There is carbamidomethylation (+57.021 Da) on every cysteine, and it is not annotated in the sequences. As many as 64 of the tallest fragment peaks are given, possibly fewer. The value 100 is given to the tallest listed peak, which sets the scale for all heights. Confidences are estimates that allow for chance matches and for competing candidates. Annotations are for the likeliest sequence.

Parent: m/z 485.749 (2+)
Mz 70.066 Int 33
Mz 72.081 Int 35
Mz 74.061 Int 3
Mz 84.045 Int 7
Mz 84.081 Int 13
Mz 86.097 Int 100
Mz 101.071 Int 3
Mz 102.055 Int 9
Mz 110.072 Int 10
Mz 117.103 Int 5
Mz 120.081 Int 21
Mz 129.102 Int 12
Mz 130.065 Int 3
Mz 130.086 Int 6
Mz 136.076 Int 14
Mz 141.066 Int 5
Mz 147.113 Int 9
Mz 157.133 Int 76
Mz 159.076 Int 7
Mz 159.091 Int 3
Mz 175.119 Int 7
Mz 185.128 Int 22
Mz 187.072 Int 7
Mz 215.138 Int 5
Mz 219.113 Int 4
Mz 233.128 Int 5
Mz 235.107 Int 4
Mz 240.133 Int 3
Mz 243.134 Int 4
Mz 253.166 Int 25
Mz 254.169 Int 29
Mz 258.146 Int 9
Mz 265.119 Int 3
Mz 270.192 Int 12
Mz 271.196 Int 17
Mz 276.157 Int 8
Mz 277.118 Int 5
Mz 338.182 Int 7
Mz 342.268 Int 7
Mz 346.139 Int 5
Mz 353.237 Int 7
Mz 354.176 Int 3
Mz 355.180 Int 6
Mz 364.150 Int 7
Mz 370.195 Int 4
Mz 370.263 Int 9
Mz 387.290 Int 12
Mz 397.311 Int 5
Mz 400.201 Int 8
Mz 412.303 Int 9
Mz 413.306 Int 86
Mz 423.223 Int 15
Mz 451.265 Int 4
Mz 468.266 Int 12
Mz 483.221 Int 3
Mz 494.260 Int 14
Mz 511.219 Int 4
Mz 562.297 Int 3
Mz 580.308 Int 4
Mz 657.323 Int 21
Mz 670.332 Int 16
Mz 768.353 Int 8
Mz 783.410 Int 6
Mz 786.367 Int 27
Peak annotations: 147.113 y1 +K; 276.157 y2 +E; 423.223 y3 +F; 494.260 y4 +A; 657.323 y5 +Y; 786.367 y6 +E; 185.128 b2 +AL; 129.102 y1-H2O; 130.086 y1-NH3; 258.146 y2-H2O; 768.353 y6-H2O; 157.133 a2; 215.138 internal-LE-CO; 219.113 internal-AF; 235.107 internal-YA; 243.134 internal-LE; 277.118 internal-FE; 346.139 internal-EYA-H2O; 364.150 internal-EYA; 511.219 internal-EYAF; 84.045 immonium E-H2O; 84.081 immonium K-NH3; 86.097 immonium L/I; 102.055 immonium E; 120.081 immonium F; 136.076 immonium Y
Best match: ALEYAFEK - 99%
Mods: none; Elemental formula: C46H67N9O14; Explained intensity: 50%; Cleavages seen: 6 of 7; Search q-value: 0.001; Organism: Plasmodium berghei; Specificity: one end was not made by the enzyme; Order not shown by the fragments: A1-L2

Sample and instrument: The peptides result from digestion with trypsin. Which instrument? Q Exactive Plus.